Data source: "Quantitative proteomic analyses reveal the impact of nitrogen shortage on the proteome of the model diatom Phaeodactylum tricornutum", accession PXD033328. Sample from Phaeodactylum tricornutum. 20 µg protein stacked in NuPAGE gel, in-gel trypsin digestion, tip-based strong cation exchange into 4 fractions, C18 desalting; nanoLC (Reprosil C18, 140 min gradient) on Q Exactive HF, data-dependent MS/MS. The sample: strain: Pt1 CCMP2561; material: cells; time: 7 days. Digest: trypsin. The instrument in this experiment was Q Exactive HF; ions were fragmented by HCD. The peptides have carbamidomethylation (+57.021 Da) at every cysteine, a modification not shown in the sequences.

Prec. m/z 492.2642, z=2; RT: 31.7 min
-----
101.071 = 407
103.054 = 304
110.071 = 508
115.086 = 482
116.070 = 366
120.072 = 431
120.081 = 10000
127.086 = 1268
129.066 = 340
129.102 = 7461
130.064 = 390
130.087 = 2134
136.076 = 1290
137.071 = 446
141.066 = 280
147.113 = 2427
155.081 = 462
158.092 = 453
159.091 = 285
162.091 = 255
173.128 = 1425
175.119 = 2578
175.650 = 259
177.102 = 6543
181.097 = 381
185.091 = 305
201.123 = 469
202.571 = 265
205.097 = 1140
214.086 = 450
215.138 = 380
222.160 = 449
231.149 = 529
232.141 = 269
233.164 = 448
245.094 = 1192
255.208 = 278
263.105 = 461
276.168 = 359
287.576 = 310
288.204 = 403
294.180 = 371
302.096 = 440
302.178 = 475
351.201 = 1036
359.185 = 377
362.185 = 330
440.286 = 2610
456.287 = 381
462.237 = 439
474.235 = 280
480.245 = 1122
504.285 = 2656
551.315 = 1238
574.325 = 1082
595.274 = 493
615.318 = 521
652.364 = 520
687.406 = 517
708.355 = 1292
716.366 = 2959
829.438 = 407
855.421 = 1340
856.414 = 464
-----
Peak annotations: 147.113 -> y1, 294.180 -> y2, 351.201 -> y3, 480.245 -> y4, 595.274 -> y5, 708.355 -> y6, 855.421 -> y7, 276.168 -> b2, 504.285 -> b4, 129.102 -> y1-H2O, 130.087 -> y1-NH3, 462.237 -> y4-H2O, 615.318 -> b5-H2O, 302.096 -> DEG internal, 120.081 -> Imm-F
First choice: KFLDEGFK (confidence 99%)
Mods: none
Calculated monoisotopic mass: 982.5124 Da
Error: +1.5 ppm
Matched intensity: 46%
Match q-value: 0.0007
Protein: Uncharacterized protein (PHATRDRAFT_20677, B7G0Q2)
Protein positions: 22-29
Protein's organism: Phaeodactylum tricornutum
Precursor neutral mass: 982.514 Da